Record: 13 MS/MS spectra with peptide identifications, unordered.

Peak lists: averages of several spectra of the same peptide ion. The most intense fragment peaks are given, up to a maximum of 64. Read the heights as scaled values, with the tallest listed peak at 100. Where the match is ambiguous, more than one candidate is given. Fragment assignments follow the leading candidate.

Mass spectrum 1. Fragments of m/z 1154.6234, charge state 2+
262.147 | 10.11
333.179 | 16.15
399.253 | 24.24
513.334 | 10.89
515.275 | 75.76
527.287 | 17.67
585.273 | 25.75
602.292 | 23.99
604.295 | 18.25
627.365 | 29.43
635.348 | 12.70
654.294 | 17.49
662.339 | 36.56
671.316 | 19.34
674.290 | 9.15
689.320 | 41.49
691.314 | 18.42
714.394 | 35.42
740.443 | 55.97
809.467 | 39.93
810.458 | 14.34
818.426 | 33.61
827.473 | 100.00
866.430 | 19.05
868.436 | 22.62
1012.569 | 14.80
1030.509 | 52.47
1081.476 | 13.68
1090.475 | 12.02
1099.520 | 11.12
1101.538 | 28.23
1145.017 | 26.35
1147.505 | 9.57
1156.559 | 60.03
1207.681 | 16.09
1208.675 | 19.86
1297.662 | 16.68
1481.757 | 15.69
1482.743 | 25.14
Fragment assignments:
262.147 y2 +SR
333.179 y3 +A
818.426 y8
1030.509 y10 +PD
1101.538 y11 +A
1297.662 y13 +PV
1481.757 y15 +PS
399.253 b4
627.365 b6 +LD
740.443 b7 +L
827.473 b8 +S
1207.681 b12
809.467 b8-H2O
810.458 b8-H2O iso1
1208.675 b12 iso1
1482.743 y15 iso1
Putative IDs:
- TALILDLSPSPVAPDPSSTIASR | 90%
Order taken from the database: T1-I4, L5-D6, P9-S10, P11-V12, P14-D15, P16-I20, S22-R23

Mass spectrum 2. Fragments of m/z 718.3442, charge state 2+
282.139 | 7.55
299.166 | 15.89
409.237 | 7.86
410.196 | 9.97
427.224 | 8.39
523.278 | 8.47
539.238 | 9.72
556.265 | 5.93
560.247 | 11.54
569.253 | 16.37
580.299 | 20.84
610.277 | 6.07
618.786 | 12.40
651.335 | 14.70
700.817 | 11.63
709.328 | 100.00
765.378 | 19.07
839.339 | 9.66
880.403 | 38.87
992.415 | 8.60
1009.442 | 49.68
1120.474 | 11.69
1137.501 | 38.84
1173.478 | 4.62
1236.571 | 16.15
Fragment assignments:
409.237 y3 +YVK
523.278 y4 +N
580.299 y5 +G
651.335 y6 +A
765.378 y7 +N
880.403 y8 +D
1009.442 y9 +E
1137.501 y10 +Q
569.253 y10 2+
1236.571 y11 +V
618.786 y11 2+
299.166 b3 +QAV
427.224 b4 +Q
556.265 b5 +E
992.415 y9-NH3
1120.474 y10-NH3
560.247 y10-H2O 2+
610.277 y11-NH3 2+
282.139 b3-NH3
410.196 b4-NH3
539.238 b5-NH3
839.339 b8-NH3
709.328 precursor-H2O 2+
Putative IDs:
- QAVQEDNAGNYVK | 99%
Order taken from the database: Q1-A2, Y11-K13

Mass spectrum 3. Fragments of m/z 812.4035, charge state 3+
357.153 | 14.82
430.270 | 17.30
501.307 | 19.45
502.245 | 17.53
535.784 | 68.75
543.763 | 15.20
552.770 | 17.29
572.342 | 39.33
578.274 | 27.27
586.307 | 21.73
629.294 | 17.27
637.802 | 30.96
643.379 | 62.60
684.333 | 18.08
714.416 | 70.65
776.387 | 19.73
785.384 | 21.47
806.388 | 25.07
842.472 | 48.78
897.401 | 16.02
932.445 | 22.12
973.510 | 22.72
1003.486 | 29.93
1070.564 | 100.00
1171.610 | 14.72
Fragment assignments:
430.270 y4
501.307 y5 +A
572.342 y6 +A
643.379 y7 +A
714.416 y8 +A
842.472 y9 +Q
973.510 y10 +M
1070.564 y11 +P
535.784 y11 2+
1171.610 y12 +T
586.307 y12 2+
684.333 b6
785.384 b7 +T
932.445 b8 +F
1003.486 b9 +A
502.245 b9 2+
552.770 b10 2+ +T
543.763 b10-H2O 2+
806.388 precursor-H2O 3+
357.153 internal PMQ
Putative IDs:
- QAHSFLTFATC(cam)TPMQAAAAAALR | 98%
Order taken from the database: Q1-L6, A20-R23

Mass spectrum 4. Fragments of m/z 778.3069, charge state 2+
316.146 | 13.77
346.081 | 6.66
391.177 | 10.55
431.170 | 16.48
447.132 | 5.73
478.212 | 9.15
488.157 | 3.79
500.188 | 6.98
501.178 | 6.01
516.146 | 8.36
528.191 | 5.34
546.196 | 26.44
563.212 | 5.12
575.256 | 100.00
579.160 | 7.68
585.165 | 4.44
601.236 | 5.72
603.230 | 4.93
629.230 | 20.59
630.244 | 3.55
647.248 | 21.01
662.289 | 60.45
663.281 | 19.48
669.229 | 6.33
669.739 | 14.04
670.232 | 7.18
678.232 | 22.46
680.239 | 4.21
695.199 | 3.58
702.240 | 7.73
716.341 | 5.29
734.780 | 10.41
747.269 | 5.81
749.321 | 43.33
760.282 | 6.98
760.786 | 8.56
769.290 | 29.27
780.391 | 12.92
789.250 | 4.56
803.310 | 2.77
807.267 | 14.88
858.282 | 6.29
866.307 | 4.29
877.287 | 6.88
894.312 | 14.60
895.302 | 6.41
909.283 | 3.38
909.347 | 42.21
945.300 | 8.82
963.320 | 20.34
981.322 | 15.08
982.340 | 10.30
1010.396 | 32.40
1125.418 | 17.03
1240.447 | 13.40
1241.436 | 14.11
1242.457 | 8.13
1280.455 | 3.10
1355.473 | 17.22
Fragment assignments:
391.177 y3 +DEK
478.212 y4 +S
575.256 y5 +P
662.289 y6 +S
749.321 y7 +S
909.347 y8 +C(cam)
1010.396 y9 +T
1125.418 y10 +D
563.212 y10 2+
1240.447 y11 +D
1355.473 y12 +D
678.232 y12 2+
734.780 y13 2+ +L
316.146 b3 +SLD
431.170 b4 +D
546.196 b5 +D
647.248 b6 +T
807.267 b7 +C(cam)
894.312 b8 +S
981.322 b9 +S
1280.455 b12 +PSD
669.229 y12-H2O 2+
528.191 b5-H2O
629.230 b6-H2O
789.250 b7-H2O
963.320 b9-H2O
866.307 a8
769.290 precursor-H2O 2+
346.081 internal DDD
447.132 internal DDDT
630.244 b6-H2O iso1
895.302 b8 iso1
982.340 b9 iso1
1241.436 y11 iso1
1242.457 y11 iso2
Putative IDs:
- SLDDDTC(cam)SSPSDEK | 99%
Order taken from the database: E13-K14

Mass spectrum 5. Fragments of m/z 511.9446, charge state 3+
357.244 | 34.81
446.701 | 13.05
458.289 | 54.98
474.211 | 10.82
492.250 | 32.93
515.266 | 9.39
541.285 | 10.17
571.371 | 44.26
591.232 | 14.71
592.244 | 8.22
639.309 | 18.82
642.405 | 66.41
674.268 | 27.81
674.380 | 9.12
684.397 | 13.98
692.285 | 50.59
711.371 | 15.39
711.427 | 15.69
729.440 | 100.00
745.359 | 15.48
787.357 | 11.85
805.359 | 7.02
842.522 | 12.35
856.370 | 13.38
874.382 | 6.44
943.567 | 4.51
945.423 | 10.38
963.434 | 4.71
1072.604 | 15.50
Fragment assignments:
357.244 y3 +PIK
458.289 y4 +T
571.371 y5 +L
642.405 y6 +A
729.440 y7 +S
842.522 y8 +L
943.567 y9 +T
1072.604 y10 +E
591.232 b5
692.285 b6 +T
805.359 b7 +L
446.701 b8 2+ +S
963.434 b9 +A
711.427 y7-H2O
674.268 b6-H2O
787.357 b7-H2O
874.382 b8-H2O
945.423 b9-H2O
474.211 internal DKET
592.244 b5 iso1
Putative IDs:
- SMDKETLSALTPIK | 99%
Order taken from the database: S1-K4, P12-K14

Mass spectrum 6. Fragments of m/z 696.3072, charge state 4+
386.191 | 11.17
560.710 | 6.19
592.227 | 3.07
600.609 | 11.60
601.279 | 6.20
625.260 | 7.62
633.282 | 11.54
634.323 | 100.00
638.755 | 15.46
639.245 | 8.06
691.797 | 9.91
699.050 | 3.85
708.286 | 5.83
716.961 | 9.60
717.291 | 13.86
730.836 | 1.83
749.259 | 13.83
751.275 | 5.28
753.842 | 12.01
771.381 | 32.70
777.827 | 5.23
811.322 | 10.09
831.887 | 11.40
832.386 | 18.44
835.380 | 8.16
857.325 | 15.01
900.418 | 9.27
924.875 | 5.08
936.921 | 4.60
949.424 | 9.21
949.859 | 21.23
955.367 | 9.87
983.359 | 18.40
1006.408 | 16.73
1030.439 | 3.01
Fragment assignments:
634.323 y5
771.381 y6 +H
386.191 y6 2+
753.842 y11 2+
831.887 y13 2+ +GV
900.418 y14 2+ +H
600.609 y14 3+
749.259 b6
983.359 b8 +YA
560.710 b9 2+ +H
638.755 b11 2+ +GV
949.859 b15 2+
1006.408 b16 2+ +L
716.961 b17 3+ +H
955.367 a8
691.797 precursor-H2O 4+
717.291 b17 3+ iso1
832.386 y13 2+ iso1
Putative IDs:
- RGDMC(cam)EYAHGVFEC(cam)WLHPAQYR | 90%
Order taken from the database: R1-E6, Y7-A8, G10-V11, F12-W15, P18-R22

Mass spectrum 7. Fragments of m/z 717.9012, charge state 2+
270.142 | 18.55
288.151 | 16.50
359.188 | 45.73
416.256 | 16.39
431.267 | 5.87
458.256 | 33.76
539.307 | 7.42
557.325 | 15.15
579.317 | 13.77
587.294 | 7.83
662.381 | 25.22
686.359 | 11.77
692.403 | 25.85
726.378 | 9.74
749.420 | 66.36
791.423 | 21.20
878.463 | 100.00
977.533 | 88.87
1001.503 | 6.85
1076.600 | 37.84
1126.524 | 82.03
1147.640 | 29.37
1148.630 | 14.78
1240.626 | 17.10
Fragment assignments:
416.256 y3 +QIR
579.317 y4 +Y
692.403 y5 +I
749.420 y6 +G
878.463 y7 +E
977.533 y8 +V
1076.600 y9 +V
1147.640 y10 +A
288.151 b3 +STV
359.188 b4 +A
458.256 b5 +V
557.325 b6 +V
686.359 b7 +E
270.142 b3-H2O
539.307 b6-H2O
1148.630 y10 iso1
Putative IDs:
- STVAVVEGIYQIR | 99%
Order taken from the database: S1-V3, Q11-R13

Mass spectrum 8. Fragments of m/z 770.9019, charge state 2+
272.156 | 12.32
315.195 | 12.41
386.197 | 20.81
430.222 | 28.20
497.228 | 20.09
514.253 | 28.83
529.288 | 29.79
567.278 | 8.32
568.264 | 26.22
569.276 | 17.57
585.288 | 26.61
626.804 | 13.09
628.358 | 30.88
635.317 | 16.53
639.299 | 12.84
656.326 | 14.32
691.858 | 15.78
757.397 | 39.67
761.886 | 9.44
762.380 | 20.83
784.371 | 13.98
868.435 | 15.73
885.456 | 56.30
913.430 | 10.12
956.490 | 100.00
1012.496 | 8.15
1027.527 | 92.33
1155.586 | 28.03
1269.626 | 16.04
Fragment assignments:
315.195 y3 +APK
430.222 y4 +D
529.288 y5 +V
628.358 y6 +V
757.397 y7 +E
885.456 y8 +Q
956.490 y9 +A
1027.527 y10 +A
1155.586 y11 +Q
1269.626 y12 +N
635.317 y12 2+
691.858 y13 2+ +L
272.156 b3 +SAL
386.197 b4 +N
514.253 b5 +Q
585.288 b6 +A
656.326 b7 +A
913.430 b9 +QE
1012.496 b10 +V
868.435 y8-NH3
626.804 y12-NH3 2+
497.228 b5-NH3
567.278 b6-H2O
568.264 b6-NH3
639.299 b7-NH3
761.886 precursor-H2O 2+
762.380 precursor-NH3 2+
569.276 b6-NH3 iso1
Putative IDs:
- SALNQAAQEVVDAPK | 99%
Order taken from the database: S1-A2, A13-K15

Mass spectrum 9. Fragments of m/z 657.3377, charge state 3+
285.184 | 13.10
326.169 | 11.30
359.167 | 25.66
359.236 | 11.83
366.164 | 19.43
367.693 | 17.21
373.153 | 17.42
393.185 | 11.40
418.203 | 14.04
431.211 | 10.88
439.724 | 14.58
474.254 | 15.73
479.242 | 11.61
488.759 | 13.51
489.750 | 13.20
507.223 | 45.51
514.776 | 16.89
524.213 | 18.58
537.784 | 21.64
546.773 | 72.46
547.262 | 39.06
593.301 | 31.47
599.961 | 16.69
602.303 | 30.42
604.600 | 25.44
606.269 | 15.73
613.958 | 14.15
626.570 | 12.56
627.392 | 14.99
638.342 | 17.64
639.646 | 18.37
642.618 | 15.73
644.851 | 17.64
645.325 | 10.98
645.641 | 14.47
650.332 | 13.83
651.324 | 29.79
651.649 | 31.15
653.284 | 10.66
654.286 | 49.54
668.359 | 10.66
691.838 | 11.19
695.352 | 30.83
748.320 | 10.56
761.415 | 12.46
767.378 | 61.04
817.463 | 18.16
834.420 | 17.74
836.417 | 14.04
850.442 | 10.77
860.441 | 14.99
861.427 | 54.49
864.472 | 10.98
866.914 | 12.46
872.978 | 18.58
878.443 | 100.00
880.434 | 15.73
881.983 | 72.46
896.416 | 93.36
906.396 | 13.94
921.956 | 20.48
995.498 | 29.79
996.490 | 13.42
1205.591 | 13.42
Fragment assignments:
393.185 y3 +SMR
507.223 y4 +N
654.286 y5 +F
767.378 y6 +L
896.416 y7 +E
546.773 y9 2+ +PV
695.352 y12 2+ +SPL
878.443 b8
439.724 b8 2+
537.784 b10 2+ +PV
602.303 b11 2+ +E
860.441 b8-H2O
861.427 b8-NH3
431.211 b8-NH3 2+
479.242 b9-H2O 2+
593.301 b11-H2O 2+
650.332 b12-NH3 2+
285.184 a3
850.442 a8
651.324 precursor-H2O 3+
651.649 precursor-NH3 3+
326.169 internal PVE
Putative IDs:
- QLAMHSPLPVELFNSMR | 99%
Order taken from the database: Q1-H5, S6-L8, P9-V10, S15-R17

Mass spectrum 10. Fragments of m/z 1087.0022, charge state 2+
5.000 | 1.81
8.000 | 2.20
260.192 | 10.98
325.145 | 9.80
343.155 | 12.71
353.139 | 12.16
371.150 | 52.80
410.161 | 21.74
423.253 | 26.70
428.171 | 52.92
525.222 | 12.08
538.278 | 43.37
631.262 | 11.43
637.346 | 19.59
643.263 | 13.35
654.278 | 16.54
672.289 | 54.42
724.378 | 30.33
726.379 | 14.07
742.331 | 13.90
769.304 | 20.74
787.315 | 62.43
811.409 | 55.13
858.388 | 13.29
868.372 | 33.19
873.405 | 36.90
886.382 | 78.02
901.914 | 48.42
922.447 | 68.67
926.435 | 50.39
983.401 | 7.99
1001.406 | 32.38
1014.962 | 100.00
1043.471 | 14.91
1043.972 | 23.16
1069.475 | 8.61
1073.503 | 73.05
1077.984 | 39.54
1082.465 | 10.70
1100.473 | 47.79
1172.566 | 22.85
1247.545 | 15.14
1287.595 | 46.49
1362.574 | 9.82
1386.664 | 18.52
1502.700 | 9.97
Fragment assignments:
260.192 y2 +IK
423.253 y3 +Y
538.278 y4 +D
637.346 y5 +V
724.378 y6 +S
811.409 y7 +S
926.435 y8 +D
1073.503 y9 +F
1172.566 y10 +V
1287.595 y11 +D
1386.664 y12 +V
873.405 y15 2+ +PFD
901.914 y16 2+ +G
1014.962 y18 2+ +PE
1043.471 y19 2+ +G
371.150 b4
428.171 b5 +G
525.222 b6 +P
672.289 b7 +F
787.315 b8 +D
886.382 b9 +V
1001.406 b10 +D
1100.473 b11 +V
1247.545 b12 +F
1362.574 b13 +D
353.139 b4-H2O
410.161 b5-H2O
654.278 b7-H2O
769.304 b8-H2O
868.372 b9-H2O
983.401 b10-H2O
1082.465 b11-H2O
343.155 a4
858.388 a9
1077.984 precursor-H2O 2+
643.263 internal PEGPFD
1043.972 y19 2+ iso1
Putative IDs:
- SGPEGPFDVDVFDSSVDYIK | 99%
Order taken from the database: P3-E4, I19-K20

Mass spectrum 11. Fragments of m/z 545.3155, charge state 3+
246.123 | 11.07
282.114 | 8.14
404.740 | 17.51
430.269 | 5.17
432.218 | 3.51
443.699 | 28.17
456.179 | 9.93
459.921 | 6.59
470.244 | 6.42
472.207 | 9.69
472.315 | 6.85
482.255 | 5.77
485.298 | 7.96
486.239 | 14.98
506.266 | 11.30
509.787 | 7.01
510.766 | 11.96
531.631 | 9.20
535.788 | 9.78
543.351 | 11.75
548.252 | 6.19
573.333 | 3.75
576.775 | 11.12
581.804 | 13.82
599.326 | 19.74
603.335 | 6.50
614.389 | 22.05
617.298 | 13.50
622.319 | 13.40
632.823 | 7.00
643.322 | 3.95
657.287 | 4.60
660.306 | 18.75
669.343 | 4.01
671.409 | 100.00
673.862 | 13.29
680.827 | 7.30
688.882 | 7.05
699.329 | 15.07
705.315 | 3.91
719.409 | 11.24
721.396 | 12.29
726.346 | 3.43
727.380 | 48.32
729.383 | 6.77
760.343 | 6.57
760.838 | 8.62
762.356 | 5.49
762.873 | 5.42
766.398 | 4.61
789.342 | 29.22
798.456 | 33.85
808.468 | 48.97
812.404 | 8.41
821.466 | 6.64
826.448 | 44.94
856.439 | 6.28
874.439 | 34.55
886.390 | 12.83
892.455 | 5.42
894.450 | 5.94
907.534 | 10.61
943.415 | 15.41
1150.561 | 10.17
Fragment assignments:
472.315 y4
543.351 y5 +A
614.389 y6 +A
671.409 y7 +G
808.468 y8 +H
404.740 y8 2+
907.534 y9 +V
688.882 y13 2+
486.239 b4
599.326 b5 +L
727.380 b6 +Q
826.448 b7 +V
482.255 b8 2+ +H
510.766 b9 2+ +G
581.804 b11 2+ +AA
673.862 b13 2+ +LA
509.787 y10-NH3 2+
721.396 b14-H2O 2+
798.456 a7
Putative IDs:
- TRPMLQVHGAALALR | 99%
Order taken from the database: T1-R2, P3-M4, L12-A13, L14-R15

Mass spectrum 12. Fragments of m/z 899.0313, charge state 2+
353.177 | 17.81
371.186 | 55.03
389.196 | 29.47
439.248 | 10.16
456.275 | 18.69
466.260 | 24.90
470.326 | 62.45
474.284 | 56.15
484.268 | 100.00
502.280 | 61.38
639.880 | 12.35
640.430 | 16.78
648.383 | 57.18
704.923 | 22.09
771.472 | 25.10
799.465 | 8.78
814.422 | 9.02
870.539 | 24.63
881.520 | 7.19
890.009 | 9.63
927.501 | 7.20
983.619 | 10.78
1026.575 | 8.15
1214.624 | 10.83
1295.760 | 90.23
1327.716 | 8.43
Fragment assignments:
470.326 y4
640.430 y6 +GI
771.472 y7 +M
870.539 y8 +V
983.619 y9 +L
1295.760 y12 +PNT
648.383 y12 2+
704.923 y13 2+ +L
389.196 b4
502.280 b5 +L
814.422 b8 +PNT
927.501 b9 +L
1026.575 b10 +V
1214.624 b12 +MG
1327.716 b13 +I
639.880 y12-NH3 2+
371.186 b4-H2O
484.268 b5-H2O
474.284 a5
890.009 precursor-H2O 2+
Putative IDs:
- SLSTLPNTLVMGIPLLK | 99%
Order taken from the database: S1-T4, P6-T8, P14-K17

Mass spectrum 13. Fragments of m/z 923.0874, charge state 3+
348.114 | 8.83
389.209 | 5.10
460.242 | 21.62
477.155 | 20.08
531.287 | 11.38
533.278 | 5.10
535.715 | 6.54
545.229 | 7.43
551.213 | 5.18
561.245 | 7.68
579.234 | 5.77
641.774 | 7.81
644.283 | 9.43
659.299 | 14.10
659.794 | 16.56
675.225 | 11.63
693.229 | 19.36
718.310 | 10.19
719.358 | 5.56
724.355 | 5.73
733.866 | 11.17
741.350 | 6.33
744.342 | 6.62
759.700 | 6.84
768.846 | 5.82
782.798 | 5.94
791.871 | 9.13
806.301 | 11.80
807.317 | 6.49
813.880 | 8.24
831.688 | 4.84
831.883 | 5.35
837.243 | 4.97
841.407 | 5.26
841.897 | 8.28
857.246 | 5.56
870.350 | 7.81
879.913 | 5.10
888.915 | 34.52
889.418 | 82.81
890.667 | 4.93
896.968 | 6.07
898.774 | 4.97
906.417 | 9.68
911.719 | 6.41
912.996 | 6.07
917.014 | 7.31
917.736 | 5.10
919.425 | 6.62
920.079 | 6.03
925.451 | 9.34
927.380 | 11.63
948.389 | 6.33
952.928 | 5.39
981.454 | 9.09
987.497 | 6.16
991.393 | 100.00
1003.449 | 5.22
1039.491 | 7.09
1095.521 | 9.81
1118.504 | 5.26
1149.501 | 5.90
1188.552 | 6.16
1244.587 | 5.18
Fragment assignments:
906.417 y10
1149.501 y13 +GEG
659.299 y15 2+ +PA
791.871 y18 2+ +PPA
888.915 y20 2+ +PP
981.454 y22 2+ +NA
1095.521 y24 2+ +DI
348.114 b3 +(ac)-SAM(ox)
477.155 b4 +E
693.229 b6 +TD
806.301 b7 +I
991.393 b9 +NA
644.283 y7-NH3
831.883 y19-NH3 2+
879.913 y20-H2O 2+
675.225 b6-H2O
389.209 internal PPPP
460.242 internal PPPPA
531.287 internal PPPAPA
659.794 y15 2+ iso1
807.317 b7 iso1
Putative IDs:
- (ac)-SAM(ox)ETDINAPPPPAPAGEGSSAAGPSSSR | 90%
Order taken from the database: S1-M3, N8-A9, P12-A14, P15-A16, G17-G19, S20-R29

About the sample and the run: Origin (species): Zea mays. MS2 fragmentation method: CID.